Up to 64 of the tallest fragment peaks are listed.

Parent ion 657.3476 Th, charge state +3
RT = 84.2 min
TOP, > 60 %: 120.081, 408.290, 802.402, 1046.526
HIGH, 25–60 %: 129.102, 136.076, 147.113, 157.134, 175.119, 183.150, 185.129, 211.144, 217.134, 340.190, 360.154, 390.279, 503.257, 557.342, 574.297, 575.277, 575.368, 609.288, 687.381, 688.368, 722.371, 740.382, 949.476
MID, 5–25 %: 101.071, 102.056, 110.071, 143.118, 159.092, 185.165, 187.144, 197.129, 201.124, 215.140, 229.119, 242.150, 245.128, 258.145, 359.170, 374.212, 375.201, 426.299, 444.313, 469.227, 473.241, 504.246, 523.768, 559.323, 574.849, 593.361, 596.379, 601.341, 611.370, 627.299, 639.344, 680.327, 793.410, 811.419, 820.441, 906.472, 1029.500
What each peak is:
* 175.119 = y1
* 374.212 = y3
* 503.257 = y4
* 574.297 = y5
* 687.381 = y6
* 802.402 = y7
* 949.476 = y8
* 1046.526 = y9
* 523.768 = y9^2
* 185.129 = b2
* 811.419 = b8
* 1029.500 = y9-17
* 793.410 = b8-18
* 157.134 = a2
* 340.190 = internal PLE
* 360.154 = internal PFN(deam)
* 469.227 = internal PLEE
* 473.241 = internal LPFN(deam)
* 627.299 = internal PLEEGT
* 101.071 = imm Q
* 102.056 = imm E
* 120.081 = imm F
Peptide: IAPLEEGTLPFN(deam)LAEAQR - very likely, 95%
Theoretical neutral mass: 1969.0157 Da; Precursor mass error: +2.7 ppm; Bond coverage: 10 of 17; Protein: Electrogenic aspartate/glutamate antiporter SLC25A13, mitochondrial (SLC25A13, Q9UJS0); Protein's organism: Homo sapiens; Measured neutral mass: 1969.021 Da

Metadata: Sampled organism(s): Homo sapiens. Cleaved with trypsin. Dissociation method: HCD.